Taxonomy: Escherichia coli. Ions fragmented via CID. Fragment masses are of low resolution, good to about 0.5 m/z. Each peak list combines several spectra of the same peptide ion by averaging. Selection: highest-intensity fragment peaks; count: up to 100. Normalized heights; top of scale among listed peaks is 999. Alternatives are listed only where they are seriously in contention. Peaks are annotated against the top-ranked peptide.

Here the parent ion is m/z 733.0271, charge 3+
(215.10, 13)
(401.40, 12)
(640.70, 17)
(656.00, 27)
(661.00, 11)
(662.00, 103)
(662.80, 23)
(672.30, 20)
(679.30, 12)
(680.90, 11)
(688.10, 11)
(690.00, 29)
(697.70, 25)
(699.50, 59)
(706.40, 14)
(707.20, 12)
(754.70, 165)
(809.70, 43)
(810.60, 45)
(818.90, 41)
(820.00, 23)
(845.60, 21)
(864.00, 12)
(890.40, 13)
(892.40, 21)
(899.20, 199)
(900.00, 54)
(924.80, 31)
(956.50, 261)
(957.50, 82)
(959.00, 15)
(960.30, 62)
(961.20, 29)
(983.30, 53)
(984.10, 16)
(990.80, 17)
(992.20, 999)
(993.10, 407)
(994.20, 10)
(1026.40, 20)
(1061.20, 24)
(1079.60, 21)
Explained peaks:
845.60 y7
1079.60 y9 +SF
754.70 y13²⁺
818.90 y14²⁺ +E
899.20 y15²⁺ +C(+57.02)
956.50 y16²⁺ +D
992.20 y17²⁺ +A
699.50 y18³⁺ +L
690.00 b6
672.30 b6-H2O
960.30 b17-H2O²⁺
662.00 y17³⁺ or a6
Candidate: TLADC(+57.02)EPM(+15.99)LASFYHATLLK 0.99
Mods: carbamidomethylation on C5 and oxidation on M8
Chemical formula: C98H153N23O30S2
Theoretical neutral mass: 2196.0595 Da
Explained intensity: 64%
Bond coverage: 8 of 18
From protein: Serine acetyltransferase (cysE, P0A9D4)
Order taken from the database: P7-A10, S11-F12, Y13-K19